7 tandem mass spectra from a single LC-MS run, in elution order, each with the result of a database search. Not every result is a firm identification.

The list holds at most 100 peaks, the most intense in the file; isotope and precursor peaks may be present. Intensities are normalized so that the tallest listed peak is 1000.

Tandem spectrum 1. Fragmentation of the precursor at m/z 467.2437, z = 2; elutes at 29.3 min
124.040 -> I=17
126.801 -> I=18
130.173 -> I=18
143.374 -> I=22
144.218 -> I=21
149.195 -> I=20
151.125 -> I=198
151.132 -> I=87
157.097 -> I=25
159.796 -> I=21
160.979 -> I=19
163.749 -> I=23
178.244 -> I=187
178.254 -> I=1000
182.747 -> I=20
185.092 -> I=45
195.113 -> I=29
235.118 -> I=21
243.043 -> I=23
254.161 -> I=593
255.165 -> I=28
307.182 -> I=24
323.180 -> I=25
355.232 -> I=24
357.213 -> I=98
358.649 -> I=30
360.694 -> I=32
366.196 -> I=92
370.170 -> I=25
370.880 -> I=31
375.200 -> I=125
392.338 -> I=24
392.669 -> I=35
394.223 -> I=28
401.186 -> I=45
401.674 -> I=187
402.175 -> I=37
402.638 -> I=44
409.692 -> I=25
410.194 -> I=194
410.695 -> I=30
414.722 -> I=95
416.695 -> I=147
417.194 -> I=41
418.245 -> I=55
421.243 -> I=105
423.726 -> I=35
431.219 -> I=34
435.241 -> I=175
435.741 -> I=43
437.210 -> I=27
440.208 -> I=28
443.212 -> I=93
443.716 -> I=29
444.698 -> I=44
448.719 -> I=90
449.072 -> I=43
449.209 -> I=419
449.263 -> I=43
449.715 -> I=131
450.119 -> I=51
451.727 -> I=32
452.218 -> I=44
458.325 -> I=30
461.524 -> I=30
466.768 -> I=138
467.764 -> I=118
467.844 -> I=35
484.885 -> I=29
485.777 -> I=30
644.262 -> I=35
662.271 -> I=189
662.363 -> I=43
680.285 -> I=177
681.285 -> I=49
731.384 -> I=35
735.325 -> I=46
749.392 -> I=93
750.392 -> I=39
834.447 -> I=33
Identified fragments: y3 (357.21), y6 (662.36), y7 (749.39), y7^2 (375.20), y8^2 (423.73), b2 (185.09), b5 (440.21), y7-18 (731.38), y7-18^2 (366.20), y8-18^2 (414.72), a2 (157.10), y7 isotope (750.39)
Suggested sequence: SPSPAHPQL
Confidence in the match: 70%

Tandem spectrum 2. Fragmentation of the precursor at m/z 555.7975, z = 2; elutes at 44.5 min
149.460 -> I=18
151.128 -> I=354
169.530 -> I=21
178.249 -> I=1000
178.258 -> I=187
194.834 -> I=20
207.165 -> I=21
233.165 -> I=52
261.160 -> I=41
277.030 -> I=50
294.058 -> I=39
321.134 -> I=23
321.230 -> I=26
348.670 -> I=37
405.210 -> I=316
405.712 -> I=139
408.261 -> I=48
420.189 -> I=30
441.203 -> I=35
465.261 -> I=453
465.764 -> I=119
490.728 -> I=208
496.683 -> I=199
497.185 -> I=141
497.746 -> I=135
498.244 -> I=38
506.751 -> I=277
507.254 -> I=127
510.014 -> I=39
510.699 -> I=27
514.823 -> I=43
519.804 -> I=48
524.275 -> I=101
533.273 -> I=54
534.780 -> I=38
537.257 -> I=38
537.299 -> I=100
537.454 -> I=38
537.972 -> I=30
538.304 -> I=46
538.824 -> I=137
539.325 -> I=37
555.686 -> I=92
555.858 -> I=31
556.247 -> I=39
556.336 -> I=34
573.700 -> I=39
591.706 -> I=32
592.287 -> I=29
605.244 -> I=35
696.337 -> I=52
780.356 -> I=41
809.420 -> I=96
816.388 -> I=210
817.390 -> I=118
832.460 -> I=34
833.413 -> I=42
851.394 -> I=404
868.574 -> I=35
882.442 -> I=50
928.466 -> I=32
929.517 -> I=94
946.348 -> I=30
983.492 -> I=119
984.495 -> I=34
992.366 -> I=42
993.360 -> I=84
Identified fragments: none
Suggested sequence: not identified

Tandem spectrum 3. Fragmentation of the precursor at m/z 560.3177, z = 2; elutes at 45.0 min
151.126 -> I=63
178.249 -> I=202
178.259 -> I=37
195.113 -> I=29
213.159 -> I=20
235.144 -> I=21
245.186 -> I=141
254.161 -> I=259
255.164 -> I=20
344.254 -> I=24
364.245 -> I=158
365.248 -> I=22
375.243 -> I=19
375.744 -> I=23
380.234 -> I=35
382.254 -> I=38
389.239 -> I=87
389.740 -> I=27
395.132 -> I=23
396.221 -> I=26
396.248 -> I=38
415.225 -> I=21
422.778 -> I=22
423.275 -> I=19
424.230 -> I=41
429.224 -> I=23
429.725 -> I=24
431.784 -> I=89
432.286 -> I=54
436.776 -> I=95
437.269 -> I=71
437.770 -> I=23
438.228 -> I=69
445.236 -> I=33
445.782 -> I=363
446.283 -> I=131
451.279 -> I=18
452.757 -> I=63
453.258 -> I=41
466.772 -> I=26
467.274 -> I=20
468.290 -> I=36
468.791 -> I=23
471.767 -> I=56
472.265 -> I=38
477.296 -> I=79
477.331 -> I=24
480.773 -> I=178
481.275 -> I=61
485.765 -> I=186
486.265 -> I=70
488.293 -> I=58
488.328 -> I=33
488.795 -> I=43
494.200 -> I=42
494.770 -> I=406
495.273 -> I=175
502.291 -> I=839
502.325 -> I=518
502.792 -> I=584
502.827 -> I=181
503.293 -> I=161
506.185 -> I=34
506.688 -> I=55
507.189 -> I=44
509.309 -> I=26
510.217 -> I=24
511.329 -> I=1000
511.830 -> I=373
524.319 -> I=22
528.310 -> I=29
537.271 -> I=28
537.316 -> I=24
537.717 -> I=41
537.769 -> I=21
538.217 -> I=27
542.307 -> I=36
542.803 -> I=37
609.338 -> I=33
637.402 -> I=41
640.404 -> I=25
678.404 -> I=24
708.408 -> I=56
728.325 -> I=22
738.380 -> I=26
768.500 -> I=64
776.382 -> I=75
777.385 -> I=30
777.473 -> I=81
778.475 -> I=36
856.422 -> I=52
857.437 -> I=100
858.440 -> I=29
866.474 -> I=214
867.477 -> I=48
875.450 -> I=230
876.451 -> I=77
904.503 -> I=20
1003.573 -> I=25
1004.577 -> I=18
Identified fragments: none
Suggested sequence: unknown

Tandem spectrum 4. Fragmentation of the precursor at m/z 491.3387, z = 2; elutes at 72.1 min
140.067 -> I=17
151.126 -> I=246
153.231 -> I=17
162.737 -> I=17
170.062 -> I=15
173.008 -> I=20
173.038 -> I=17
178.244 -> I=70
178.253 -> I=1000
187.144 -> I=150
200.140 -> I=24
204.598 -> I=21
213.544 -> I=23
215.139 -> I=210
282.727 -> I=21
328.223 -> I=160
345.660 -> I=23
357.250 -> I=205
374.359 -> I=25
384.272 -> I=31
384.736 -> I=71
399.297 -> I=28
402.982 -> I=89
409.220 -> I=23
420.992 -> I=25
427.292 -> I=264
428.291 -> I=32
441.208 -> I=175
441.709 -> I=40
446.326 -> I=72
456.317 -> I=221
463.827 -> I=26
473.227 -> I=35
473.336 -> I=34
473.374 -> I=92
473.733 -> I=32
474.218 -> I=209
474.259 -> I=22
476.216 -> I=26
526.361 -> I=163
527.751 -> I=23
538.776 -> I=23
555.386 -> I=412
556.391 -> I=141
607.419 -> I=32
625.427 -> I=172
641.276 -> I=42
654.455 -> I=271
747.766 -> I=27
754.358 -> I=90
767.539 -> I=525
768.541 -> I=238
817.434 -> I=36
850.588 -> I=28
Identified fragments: y3 (357.25), y4 (456.32), y5 (555.39), y6 (654.46), y7 (767.54), y7^2 (384.27), b2 (215.14), b3 (328.22), b4 (427.29), b5 (526.36), b6 (625.43), b6-18 (607.42), a2 (187.14), a4 (399.30), b4 isotope (428.29), y5 isotope (556.39), y7 isotope (768.54)
Suggested sequence: TLLVVVPKL
Confidence in the match: 98%
Formula: C48H88N10O11 | Mass error: -0.6 ppm | Explained intensity: 54%

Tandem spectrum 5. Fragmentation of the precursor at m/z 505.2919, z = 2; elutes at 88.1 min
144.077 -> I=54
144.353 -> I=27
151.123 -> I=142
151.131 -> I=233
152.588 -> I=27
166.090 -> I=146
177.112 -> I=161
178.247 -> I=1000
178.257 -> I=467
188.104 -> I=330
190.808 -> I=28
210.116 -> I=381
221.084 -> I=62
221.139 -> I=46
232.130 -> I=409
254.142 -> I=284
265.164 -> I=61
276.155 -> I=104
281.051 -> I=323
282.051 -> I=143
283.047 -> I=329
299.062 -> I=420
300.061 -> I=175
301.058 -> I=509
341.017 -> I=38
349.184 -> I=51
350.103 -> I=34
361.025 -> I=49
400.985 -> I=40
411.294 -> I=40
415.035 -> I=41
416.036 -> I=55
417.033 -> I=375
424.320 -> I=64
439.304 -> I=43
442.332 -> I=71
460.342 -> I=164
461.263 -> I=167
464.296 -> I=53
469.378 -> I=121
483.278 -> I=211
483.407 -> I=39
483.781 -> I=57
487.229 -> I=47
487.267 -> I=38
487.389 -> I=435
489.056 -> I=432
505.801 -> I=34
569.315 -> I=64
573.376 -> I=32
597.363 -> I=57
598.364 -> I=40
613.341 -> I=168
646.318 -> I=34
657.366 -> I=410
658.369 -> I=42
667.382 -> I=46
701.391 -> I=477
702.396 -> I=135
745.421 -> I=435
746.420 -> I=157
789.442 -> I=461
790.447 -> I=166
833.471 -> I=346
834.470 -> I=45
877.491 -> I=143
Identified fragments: none
Suggested sequence: no peptide assigned

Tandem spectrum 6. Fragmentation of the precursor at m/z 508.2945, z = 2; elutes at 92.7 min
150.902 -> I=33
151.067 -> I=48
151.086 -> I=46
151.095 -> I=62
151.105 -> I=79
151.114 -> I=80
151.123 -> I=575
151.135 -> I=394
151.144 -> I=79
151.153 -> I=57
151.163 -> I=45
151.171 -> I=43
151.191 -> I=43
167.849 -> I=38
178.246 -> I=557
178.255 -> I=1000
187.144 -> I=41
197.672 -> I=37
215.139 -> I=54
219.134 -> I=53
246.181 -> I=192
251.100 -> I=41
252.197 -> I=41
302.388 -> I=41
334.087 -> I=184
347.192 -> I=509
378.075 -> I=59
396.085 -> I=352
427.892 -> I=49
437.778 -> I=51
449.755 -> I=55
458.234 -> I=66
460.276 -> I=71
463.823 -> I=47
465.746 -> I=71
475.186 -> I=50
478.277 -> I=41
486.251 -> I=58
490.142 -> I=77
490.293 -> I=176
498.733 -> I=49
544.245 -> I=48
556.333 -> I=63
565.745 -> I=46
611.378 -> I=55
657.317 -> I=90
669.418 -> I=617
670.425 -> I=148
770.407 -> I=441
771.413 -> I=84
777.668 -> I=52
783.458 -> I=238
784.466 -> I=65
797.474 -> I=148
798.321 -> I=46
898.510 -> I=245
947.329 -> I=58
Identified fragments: none
Suggested sequence: not identified

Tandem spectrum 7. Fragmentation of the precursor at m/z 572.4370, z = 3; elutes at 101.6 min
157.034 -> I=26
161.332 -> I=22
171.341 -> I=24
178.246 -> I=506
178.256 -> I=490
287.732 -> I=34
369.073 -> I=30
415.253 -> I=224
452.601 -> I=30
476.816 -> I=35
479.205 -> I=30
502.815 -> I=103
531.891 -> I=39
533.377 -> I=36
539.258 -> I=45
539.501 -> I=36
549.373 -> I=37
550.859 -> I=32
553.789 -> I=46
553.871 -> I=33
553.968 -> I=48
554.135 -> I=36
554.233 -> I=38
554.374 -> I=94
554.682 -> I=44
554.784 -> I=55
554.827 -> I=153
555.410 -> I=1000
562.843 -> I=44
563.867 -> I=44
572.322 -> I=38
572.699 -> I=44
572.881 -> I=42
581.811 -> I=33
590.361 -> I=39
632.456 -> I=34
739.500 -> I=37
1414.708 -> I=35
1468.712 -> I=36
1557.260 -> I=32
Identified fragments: none
Suggested sequence: no confident match

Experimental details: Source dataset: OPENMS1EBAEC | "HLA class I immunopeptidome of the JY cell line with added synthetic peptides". Sample source (organism): Homo sapiens. Conditions of this sample: strain: JY cell line. The peptides under study were measured in the absence of a protease digestion step. Fragmentation technique: CID.